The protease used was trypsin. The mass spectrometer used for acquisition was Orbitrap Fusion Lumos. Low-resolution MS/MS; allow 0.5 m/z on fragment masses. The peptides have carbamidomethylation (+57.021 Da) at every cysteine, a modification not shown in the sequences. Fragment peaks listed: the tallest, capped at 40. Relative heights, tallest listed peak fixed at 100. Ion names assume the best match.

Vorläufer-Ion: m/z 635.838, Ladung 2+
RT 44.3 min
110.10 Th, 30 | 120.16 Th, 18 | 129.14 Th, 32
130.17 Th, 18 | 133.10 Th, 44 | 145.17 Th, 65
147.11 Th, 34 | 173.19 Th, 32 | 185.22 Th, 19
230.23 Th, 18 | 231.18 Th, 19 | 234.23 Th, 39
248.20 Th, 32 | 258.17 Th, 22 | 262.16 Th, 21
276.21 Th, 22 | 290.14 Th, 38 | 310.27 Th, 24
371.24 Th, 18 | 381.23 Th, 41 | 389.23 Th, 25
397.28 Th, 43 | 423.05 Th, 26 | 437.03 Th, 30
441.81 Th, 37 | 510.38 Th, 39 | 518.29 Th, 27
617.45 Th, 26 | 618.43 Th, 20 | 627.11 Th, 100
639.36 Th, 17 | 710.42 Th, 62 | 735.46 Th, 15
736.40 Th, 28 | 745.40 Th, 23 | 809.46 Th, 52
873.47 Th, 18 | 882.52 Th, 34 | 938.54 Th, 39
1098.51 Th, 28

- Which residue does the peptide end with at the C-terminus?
  Lysine [K].

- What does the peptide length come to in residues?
  Number of residues: 10.

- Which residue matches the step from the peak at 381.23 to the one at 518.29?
  The step is 137.06; histidine (H) has residue mass 137.06 and matches it.

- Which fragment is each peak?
  147.11 is y1; 234.23 is y2; 381.23 is y3; 518.29 is y4; 617.45 is y5; 745.40 is y6; 882.52 is y7; 441.81 is y7²⁺; 276.21 is b2; 389.23 is b3; 129.14 is y1-H2O; 258.17 is b2-H2O; 371.24 is b3-H2O; 735.46 is b6-H2O; 736.40 is b6-NH3; 873.47 is b7-NH3; 248.20 is a2; 627.11 is p-H2O²⁺; 110.10 is immonium H; 120.16 is immonium F

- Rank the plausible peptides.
  - QFIHQVHFSK - 0.99

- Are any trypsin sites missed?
  None were missed.